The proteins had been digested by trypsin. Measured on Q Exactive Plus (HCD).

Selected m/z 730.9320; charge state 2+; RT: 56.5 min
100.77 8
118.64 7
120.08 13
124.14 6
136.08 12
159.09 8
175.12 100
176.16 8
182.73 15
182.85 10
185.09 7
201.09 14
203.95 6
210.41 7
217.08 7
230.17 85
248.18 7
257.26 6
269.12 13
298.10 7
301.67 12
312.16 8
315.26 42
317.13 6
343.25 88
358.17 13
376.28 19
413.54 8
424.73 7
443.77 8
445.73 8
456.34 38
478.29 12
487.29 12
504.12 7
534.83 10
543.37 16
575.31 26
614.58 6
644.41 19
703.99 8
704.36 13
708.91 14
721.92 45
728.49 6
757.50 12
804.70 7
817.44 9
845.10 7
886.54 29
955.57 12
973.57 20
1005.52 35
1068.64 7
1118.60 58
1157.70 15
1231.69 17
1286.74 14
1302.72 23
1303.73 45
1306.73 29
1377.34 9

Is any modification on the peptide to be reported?
Yes, the peptide carries a TMT 6/10/11-plex tag on the N-terminus.

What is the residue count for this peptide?
Length: 11 residues.

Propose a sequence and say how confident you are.
(+229.16)-LLSTLESLAER [very high, 99%]

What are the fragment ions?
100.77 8 ?
118.64 7 ?
120.08 13 ?
124.14 6 ?
136.08 12 ?
159.09 8 ?
175.12 100 y1
176.16 8 ?
182.73 15 ?
182.85 10 ?
185.09 7 ?
201.09 14 AE internal
203.95 6 ?
210.41 7 ?
217.08 7 ES internal
230.17 85 cleaved tag
248.18 7 ?
257.26 6 ?
269.12 13 ?
298.10 7 ?
301.67 12 ?
312.16 8 ?
315.26 42 a1
317.13 6 ?
343.25 88 b1
358.17 13 y3-NH3
376.28 19 ?
413.54 8 ?
424.73 7 ?
443.77 8 ?
445.73 8 ?
456.34 38 b2
478.29 12 ?
487.29 12 ?
504.12 7 ?
534.83 10 ?
543.37 16 b3
575.31 26 y5
614.58 6 ?
644.41 19 b4
703.99 8 ?
704.36 13 y6
708.91 14 ?
721.92 45 p-H2O++
728.49 6 ?
757.50 12 b5
804.70 7 ?
817.44 9 y7
845.10 7 ?
886.54 29 b6
955.57 12 b7-H2O
973.57 20 b7
1005.52 35 y9
1068.64 7 b8-H2O
1118.60 58 y10
1157.70 15 b9
1231.69 17 ?
1286.74 14 b10
1302.72 23 ?
1303.73 45 ?
1306.73 29 ?
1377.34 9 ?

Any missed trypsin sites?
None.

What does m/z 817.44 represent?
The identity of the m/z 817.44 peak is y7: the last 7 residues (LESLAER), charge 1+.

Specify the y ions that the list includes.
y1, y5, y6, y7, y9 and y10.

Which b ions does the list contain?
b1, b2, b3, b4, b5, b6, b7, b9 and b10.